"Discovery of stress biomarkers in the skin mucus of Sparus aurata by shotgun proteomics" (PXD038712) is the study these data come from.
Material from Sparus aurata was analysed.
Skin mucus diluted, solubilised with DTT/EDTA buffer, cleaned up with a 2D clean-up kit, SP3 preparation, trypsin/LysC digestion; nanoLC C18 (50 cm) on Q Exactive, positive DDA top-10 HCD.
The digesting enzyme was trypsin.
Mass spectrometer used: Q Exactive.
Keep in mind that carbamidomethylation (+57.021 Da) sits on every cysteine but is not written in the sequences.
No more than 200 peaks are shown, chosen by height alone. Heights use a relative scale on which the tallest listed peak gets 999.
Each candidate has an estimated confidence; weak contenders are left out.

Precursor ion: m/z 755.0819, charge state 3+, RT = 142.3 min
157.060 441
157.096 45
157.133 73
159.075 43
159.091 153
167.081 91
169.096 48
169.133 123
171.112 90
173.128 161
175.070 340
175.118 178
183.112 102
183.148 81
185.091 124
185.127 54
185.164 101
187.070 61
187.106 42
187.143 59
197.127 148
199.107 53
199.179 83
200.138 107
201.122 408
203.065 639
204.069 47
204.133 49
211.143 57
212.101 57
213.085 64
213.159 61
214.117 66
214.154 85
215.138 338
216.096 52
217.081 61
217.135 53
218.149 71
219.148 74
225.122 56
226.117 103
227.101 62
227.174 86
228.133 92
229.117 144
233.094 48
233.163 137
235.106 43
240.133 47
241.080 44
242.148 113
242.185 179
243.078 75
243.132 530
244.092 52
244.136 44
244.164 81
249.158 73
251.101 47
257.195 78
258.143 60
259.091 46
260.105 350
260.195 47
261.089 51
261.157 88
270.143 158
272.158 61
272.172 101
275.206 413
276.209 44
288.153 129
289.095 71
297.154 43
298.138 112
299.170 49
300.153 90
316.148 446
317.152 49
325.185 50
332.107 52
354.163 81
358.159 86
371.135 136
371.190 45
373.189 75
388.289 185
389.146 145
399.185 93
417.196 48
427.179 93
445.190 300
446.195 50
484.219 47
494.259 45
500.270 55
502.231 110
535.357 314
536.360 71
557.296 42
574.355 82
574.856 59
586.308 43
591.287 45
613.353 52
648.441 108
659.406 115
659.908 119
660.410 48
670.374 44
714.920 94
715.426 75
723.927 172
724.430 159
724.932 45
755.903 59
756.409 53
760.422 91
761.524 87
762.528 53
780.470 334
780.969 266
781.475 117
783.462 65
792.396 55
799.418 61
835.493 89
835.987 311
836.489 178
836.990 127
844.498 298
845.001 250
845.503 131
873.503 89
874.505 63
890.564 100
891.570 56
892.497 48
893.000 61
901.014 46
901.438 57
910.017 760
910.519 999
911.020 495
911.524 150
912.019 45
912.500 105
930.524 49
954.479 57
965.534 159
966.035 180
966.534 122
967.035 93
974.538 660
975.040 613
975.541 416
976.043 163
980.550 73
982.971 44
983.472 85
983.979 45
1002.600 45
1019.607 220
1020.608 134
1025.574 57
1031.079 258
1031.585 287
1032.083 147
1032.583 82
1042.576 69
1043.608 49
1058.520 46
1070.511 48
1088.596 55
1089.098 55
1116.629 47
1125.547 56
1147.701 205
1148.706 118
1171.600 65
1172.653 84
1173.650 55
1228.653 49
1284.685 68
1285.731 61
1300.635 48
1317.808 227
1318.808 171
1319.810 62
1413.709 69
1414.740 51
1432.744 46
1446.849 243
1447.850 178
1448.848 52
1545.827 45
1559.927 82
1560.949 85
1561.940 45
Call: SDLEMQIEGLKEELIFLKK
Posterior probability: 99%
Other candidates: nothing close
Formula: C102H171N23O32S
Monoisotopic mass: 2262.2181 Da
Intensity explained: 72%
Bond coverage: 16 of 18
Observed mass: 2262.224 Da
Peak annotations: y2 = 275.206; y3 = 388.289; y4 = 535.357; y5 = 648.441; y6 = 761.524; y7 = 890.564; y8 = 1019.607; y9 = 1147.701; y9^2 = 574.355; y11 = 1317.808; y11^2 = 659.406; y12 = 1446.849; y12^2 = 723.927; y13 = 1559.927; y13^2 = 780.470; y14^2 = 844.498; y15^2 = 910.017; y16^2 = 974.538; y17^2 = 1031.079; y18^2 = 1088.596; b2 = 203.065; b3 = 316.148; b4 = 445.190; y2-18 = 257.195; y12-18^2 = 714.920; y14-18^2 = 835.493; y14-17^2 = 835.987; y15-18^2 = 901.014; y16-18^2 = 965.534; b3-18 = 298.138; b4-18 = 427.179; a2 = 175.070; a3 = 288.153; a4 = 417.196; internal-EG-28 = 159.075; internal-GL = 171.112; internal-EG = 187.070; internal-LI-28 = 199.179; internal-DL-28 = 201.122; internal-QI-28 = 214.154; internal-LE-28 = 215.138; internal-LE-18 = 225.122; internal-LI = 227.174; internal-DL = 229.117; internal-EM-28 = 233.094; internal-IF-28 = 233.163; internal-KE-18 = 240.133; internal-EE-18 = 241.080; internal-QI = 242.148; internal-LK = 242.185; internal-EM-18 = 243.078; internal-LE = 243.132; internal-KE = 258.143; internal-EE = 259.091; internal-MQ = 260.105; internal-EM = 261.089; internal-IF = 261.157; internal-IEG = 300.153; internal-DLE = 358.159; internal-EMQ-18 = 371.135; internal-QIE = 371.190; internal-MQI = 373.189; internal-EMQ = 389.146; internal-LKEE = 500.270; internal-LEMQ = 502.231; b2 M+1 = 204.069; internal-LE M+1 = 244.136; y2 M+1 = 276.209; b3 M+1 = 317.152; b4 M+1 = 446.195; y4 M+1 = 536.360; y9^2 M+1 = 574.856; y11^2 M+1 = 659.908; y11^2 M+2 = 660.410; y12-18^2 M+1 = 715.426; y12^2 M+1 = 724.430; y12^2 M+2 = 724.932; y6 M+1 = 762.528; y13^2 M+1 = 780.969; y13^2 M+2 = 781.475; y14-17^2 M+1 = 836.489; y14-17^2 M+2 = 836.990; y14^2 M+1 = 845.001; y14^2 M+2 = 845.503; y7 M+1 = 891.570; y15^2 M+1 = 910.519; y15^2 M+2 = 911.020; y15^2 M+3 = 911.524; y16-18^2 M+1 = 966.035; y16-18^2 M+2 = 966.534; y16-18^2 M+3 = 967.035; y16^2 M+1 = 975.040; y16^2 M+2 = 975.541; y16^2 M+3 = 976.043; y8 M+1 = 1020.608; y17^2 M+1 = 1031.585; y17^2 M+2 = 1032.083; y17^2 M+3 = 1032.583; y18^2 M+1 = 1089.098; y9 M+1 = 1148.706; y11 M+1 = 1318.808; y11 M+2 = 1319.810; y12 M+1 = 1447.850; y12 M+2 = 1448.848